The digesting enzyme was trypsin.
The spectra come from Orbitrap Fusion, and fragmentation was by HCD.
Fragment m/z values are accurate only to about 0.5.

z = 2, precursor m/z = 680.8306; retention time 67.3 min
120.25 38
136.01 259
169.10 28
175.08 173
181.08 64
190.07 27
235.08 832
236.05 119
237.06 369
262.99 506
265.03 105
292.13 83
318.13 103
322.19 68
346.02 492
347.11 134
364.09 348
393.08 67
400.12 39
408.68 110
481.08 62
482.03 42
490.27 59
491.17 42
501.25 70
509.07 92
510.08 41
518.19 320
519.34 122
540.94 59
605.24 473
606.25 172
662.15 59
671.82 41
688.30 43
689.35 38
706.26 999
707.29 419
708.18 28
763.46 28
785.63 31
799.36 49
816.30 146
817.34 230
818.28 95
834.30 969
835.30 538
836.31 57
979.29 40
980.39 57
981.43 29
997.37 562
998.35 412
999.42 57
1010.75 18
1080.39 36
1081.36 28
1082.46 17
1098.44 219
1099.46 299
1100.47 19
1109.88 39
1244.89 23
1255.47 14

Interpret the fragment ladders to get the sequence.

At charge 2+, a precursor m/z of 680.8306 gives a neutral mass of 1359.647 Da.

Starting from water plus a proton (19.018), the y series reads from the C-terminus:
y1 175.08: +156.06 = R
y2 322.19: +147.11 = F
y4 518.19: +196.00 = possibly P + V (order not shown)
y5 605.24: +87.05 = S
y6 706.26: +101.02 = T
y7 834.30: +128.04 = K/Q
y8 997.37: +163.07 = Y
y9 1098.44: +101.07 = T
From the final y ion to the whole peptide (MH+): 262.21 = possibly D + F, or D + M(+15.99), or M + M, or V + Y (order not shown)

Here is the b series, read from the N-terminus and starting from a proton (1.007):
b2 262.99: +261.98 = possibly D + F, or D + M(+15.99), or M + M, or V + Y (order not shown)
b3 364.09: +101.10 = T

Putting the steps together: [gap 261.98]TY(K/Q)TS[gap 196.00]FR. This is not a full sequence.

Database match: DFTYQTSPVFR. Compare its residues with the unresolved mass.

261.98 Da is DF, whose residues add up to 262.095.
196.00 Da is PV, whose residues add up to 196.121.
The whole peptide comes to 1359.646 Da, against 1359.647 measured.

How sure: very high
Interpreted peaks: 175.08: y1 | 322.19: y2 | 518.19: y4 | 605.24: y5 | 706.26: y6 | 834.30: y7 | 997.37: y8 | 1098.44: y9 | 262.99: b2 | 364.09: b3 | 501.25: y4-NH3 | 688.30: y6-H2O | 816.30: y7-H2O | 817.34: y7-NH3 | 408.68: y7-H2O 2+ | 980.39: y8-NH3 | 490.27: y8-H2O 2+ | 1080.39: y9-H2O | 346.02: b3-H2O | 509.07: b4-H2O | 235.08: a2 | 671.82: p-H2O 2+ | 136.01: imm Y | 519.34: y4 isotope | 606.25: y5 isotope | 707.29: y6 isotope | 818.28: y7-NH3 isotope | 835.30: y7 isotope | 981.43: y8-NH3 isotope | 998.35: y8 isotope